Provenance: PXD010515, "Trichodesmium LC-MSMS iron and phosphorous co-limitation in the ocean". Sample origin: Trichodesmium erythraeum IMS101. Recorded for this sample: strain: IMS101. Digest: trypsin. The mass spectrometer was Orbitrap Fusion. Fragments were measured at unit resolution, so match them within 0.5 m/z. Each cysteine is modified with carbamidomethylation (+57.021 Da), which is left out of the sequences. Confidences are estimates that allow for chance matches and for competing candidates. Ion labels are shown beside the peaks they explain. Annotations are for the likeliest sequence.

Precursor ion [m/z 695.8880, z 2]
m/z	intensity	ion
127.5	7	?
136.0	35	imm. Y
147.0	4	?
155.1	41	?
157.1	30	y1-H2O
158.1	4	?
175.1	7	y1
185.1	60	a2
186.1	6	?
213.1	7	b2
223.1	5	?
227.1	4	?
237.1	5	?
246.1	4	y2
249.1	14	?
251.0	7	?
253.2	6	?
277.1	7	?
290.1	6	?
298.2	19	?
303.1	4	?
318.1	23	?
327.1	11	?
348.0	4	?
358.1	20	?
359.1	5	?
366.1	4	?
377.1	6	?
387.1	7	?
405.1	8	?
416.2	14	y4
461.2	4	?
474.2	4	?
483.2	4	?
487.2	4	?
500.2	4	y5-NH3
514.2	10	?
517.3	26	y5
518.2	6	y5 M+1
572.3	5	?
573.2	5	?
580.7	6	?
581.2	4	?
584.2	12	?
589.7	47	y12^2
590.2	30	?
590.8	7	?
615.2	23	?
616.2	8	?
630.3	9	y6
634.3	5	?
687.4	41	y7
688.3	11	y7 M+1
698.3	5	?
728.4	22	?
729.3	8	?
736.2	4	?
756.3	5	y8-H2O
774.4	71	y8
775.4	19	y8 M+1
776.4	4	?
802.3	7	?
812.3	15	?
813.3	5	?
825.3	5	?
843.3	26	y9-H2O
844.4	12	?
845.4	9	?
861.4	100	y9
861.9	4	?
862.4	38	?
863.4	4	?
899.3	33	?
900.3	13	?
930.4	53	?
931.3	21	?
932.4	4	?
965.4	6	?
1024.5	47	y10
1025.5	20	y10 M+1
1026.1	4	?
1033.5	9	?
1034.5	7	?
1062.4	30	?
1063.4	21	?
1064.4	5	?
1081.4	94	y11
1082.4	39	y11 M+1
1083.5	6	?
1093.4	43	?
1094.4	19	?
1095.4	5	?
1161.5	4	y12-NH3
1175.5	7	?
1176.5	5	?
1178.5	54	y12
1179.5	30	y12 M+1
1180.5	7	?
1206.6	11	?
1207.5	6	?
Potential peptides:
1) LVPGYSSGLTGIAR | very high
Modified residues: none
Theoretical neutral mass: 1389.7616 Da
Precursor error: -0.1 ppm
Bond coverage: 11 of 13
From protein: phosphoglucomutase (alpha-D-glucose-1,6-bisphosphate-dependent) (Tery_1084, Q116X2)
Position in protein: 308-321
Precursor neutral mass: 1389.761 Da